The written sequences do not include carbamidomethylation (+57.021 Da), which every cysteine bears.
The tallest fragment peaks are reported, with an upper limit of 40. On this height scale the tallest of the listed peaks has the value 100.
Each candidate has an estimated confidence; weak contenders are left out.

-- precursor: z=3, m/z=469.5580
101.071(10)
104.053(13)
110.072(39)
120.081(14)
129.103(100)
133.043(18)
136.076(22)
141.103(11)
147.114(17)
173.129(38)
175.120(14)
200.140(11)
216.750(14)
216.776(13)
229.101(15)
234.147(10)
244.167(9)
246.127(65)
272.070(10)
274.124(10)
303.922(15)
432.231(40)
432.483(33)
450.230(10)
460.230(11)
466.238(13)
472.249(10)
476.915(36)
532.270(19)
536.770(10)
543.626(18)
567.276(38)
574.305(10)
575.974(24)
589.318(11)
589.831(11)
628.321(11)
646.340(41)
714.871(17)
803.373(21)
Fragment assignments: y1-H2O at 129.103, a2 at 246.127, imm(H) at 110.072, y10^2+ at 567.276, y7 at 803.373, a1 at 133.043, y1 at 147.114, imm(M) at 104.053, y8^2+ at 466.238, y2 at 234.147, b2 at 274.124, y4 at 472.249
Possible peptides:
  CLAMKAEMTHSK (confidence 0.99)
PTMs: only the fixed ones | Chemical formula: C57H99N17O18S3 | Share of listed intensity explained: 42% | Backbone bonds with an ion: 6 of 11 | Precursor neutral mass: 1405.652 Da

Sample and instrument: Sampled organism(s): Mus musculus. Recorded for this sample: genotype: wild type; health: healthy. Digestion protease: trypsin. Mass spectrometer Q Exactive HF-X, fragmentation HCD.